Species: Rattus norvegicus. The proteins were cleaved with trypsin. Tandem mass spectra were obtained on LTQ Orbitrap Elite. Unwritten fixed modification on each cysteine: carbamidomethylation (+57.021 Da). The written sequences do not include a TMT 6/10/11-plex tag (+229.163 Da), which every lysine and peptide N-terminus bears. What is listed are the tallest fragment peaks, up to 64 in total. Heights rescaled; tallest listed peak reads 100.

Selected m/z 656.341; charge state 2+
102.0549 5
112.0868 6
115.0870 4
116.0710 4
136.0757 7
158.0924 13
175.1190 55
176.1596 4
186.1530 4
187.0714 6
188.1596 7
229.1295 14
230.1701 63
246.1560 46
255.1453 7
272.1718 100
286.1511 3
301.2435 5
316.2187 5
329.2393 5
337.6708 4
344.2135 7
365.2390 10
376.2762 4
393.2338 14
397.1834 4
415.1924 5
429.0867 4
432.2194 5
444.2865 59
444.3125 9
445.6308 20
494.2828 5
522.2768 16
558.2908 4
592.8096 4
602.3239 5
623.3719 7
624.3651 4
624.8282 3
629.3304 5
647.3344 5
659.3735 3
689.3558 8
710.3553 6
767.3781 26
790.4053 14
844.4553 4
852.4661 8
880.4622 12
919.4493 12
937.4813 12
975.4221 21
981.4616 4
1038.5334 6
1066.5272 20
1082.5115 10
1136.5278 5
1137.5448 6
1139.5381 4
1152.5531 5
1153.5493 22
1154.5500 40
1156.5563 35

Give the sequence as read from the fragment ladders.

The precursor appears at m/z 656.341 with charge 2+; its neutral mass is 1310.667 Da.

y-ion series, C-terminus onward, starting at 19.018 (water plus a proton):
y1 175.1190: +156.1012 = R
y2 246.1560: +71.0370 = A
y(n) 432.2194: +186.0634 = possibly W, or A + D, or E + G
y(n) 602.3239: +170.1045 = possibly A + V, or G + L/I
y(n) 689.3558: +87.0319 = S
y(n) 790.4053: +101.0495 = T
y(n) 919.4493: +129.0440 = E
Gap from the last y ion to MH+: 392.23 = Y with the terminal +229.16

Stepping through the b ions from the N-terminus, beginning from a proton (1.007):
b1 393.2338: +392.2265 = Y with the terminal +229.16
b2 522.2768: +129.0430 = E
b4 710.3553: +188.0785 = possibly G + M, or S + T
b5 767.3781: +57.0228 = G
b6 880.4622: +113.0841 = L/I
b7 937.4813: +57.0191 = G
b8 1066.5272: +129.0459 = E
From the last b ion to the whole peptide (MH+ - H2O): 227.14 = possibly A + R, or L/I + N, or Q + V

Peptide matched to the spectrum: YETSGIGEAR, computed mass 1310.667 Da. Note that the steps do not separate L from I.

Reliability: high, 99%
Peak labels:
- y1, 175.1190
- y2, 246.1560
- y4, 432.2194
- y6, 602.3239
- y7, 689.3558
- y8, 790.4053
- y9, 919.4493
- b1, 393.2338
- b2, 522.2768
- b4, 710.3553
- b5, 767.3781
- b6, 880.4622
- b7, 937.4813
- b8, 1066.5272
- y1-NH3, 158.0924
- y2-NH3, 229.1295
- y4-NH3, 415.1924
- a1, 365.2390
- a2, 494.2828
- a6, 852.4661
- a8, 1038.5334
- p-H2O++, 647.3344
- E immonium, 102.0549
- R-NH3 immonium, 112.0868
- Y immonium, 136.0757
- tag ion, 230.1701